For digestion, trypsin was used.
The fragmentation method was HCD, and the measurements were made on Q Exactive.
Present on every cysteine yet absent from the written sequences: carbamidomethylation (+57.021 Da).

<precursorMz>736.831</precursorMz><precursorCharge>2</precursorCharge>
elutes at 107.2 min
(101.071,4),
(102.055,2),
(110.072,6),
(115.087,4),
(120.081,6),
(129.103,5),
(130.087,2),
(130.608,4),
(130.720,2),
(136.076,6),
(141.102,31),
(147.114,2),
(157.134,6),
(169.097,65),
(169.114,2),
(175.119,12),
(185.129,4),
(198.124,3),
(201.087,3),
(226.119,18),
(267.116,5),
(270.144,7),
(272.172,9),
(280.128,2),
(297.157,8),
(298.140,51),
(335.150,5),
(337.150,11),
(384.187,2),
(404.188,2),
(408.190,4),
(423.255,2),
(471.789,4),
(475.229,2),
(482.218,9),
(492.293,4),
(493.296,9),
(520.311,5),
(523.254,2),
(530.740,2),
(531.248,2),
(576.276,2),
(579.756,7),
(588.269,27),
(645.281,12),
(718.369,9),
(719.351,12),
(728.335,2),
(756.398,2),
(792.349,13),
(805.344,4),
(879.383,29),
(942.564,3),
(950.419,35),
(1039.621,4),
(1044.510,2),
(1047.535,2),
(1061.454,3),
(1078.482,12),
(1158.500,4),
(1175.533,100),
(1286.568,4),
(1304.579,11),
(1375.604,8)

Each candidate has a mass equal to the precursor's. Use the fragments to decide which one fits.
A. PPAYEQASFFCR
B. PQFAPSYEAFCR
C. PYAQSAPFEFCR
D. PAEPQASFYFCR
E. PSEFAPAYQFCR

D, PAEPQASFYFCR. Matches among the b and y ions: 4 for A, 5 for B, 4 for C, 15 for D and 4 for E.

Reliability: 90%
Peak labels: 1175.53 y9; 169.10 b2; 298.14 b3; 950.42 y7; 141.10 a2; 879.38 y6; 588.27 y9++; 226.12 internal-PQ; 792.35 y5; 1078.48 y8; 645.28 y4; 175.12 y1; 1304.58 y10; 482.22 y3; 297.16 internal-PQA; 1375.60 y11; 270.14 a3; 579.76 y9-NH3++; 120.08 imm F; 136.08 imm Y; 335.15 y2; 1286.57 y10-H2O; 1158.50 y9-NH3; 101.07 imm Q; 1061.45 y8-NH3; 198.12 internal-PQ-CO; 201.09 internal-AE; 530.74 y8-H2O++; 102.06 imm E; 523.25 b5; 576.28 b6-H2O; 280.13 b3-H2O; 384.19 internal-PQAS